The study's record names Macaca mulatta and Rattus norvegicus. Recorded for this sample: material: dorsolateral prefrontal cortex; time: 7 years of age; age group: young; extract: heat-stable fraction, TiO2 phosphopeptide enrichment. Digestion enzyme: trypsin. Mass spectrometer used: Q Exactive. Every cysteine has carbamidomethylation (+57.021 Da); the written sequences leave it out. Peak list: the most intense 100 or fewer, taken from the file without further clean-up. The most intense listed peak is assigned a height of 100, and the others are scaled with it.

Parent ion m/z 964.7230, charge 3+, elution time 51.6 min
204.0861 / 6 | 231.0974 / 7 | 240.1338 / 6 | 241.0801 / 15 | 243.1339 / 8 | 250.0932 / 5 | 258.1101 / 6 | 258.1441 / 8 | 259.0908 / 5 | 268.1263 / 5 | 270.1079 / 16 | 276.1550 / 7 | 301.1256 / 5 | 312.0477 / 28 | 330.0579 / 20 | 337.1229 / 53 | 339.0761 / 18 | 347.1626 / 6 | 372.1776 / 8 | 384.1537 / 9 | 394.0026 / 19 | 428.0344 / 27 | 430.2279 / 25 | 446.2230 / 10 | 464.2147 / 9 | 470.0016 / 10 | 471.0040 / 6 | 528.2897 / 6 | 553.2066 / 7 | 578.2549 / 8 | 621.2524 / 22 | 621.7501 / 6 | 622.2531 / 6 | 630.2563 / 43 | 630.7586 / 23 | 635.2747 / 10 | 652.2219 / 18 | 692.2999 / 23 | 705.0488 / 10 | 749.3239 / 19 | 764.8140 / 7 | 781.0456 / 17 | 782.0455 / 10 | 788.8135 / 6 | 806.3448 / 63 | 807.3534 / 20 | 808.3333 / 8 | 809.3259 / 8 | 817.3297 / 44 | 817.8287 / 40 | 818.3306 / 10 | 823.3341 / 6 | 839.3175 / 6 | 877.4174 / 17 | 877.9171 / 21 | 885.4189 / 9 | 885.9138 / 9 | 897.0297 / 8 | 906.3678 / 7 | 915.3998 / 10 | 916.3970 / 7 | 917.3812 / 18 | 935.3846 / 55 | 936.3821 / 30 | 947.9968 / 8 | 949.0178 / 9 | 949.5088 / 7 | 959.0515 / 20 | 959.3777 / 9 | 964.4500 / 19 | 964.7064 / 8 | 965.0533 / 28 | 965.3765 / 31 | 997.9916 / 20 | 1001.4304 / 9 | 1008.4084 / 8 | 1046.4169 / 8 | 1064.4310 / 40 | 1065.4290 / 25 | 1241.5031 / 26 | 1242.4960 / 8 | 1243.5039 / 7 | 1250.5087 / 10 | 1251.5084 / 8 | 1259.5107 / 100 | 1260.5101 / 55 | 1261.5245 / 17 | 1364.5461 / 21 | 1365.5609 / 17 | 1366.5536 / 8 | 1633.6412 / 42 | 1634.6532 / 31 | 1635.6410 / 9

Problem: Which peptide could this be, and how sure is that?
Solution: EEDDNEKRQDPGDNWEEGGGGGGGMEK (prob. 0.99)

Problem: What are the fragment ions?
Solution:
231.0974: a2
241.0801: b2-H2O
258.1441: y2-H2O
259.0908: b2
270.1079: DPG internal
276.1550: y2
301.1256: NW internal
464.2147: y4
528.2897: NEKR internal
578.2549: y6
621.2524: b10-H2O^2
621.7501: b10-H2O^2+i
622.2531: b10-H2O^2+2i
630.2563: b10^2
630.7586: b10^2+i
635.2747: y7
692.2999: y8
749.3239: y9
764.8140: b13^2
806.3448: y10
807.3534: y10+i
808.3333: y17-H2O^2
817.3297: y17^2
817.8287: y17^2+i
818.3306: y17^2+2i
906.3678: b15-NH3^2
917.3812: y11-H2O
935.3846: y11
936.3821: y11+i
959.0515: precursor-NH3^3
959.3777: precursor-NH3^3+i
1008.4084: y20-NH3^2
1046.4169: y12-H2O
1064.4310: y12
1065.4290: y12+i
1241.5031: b10-H2O
1242.4960: b10-H2O+i
1243.5039: b10-H2O+2i
1250.5087: y13
1251.5084: y13+i
1259.5107: b10
1260.5101: b10+i
1261.5245: b10+2i
1364.5461: y14
1365.5609: y14+i
1366.5536: y14+2i
1633.6412: y17
1634.6532: y17+i

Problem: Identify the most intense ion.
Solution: It is b10 at m/z 1259.5107: the first 10 residues (EEDDNEKRQD), charge 1+.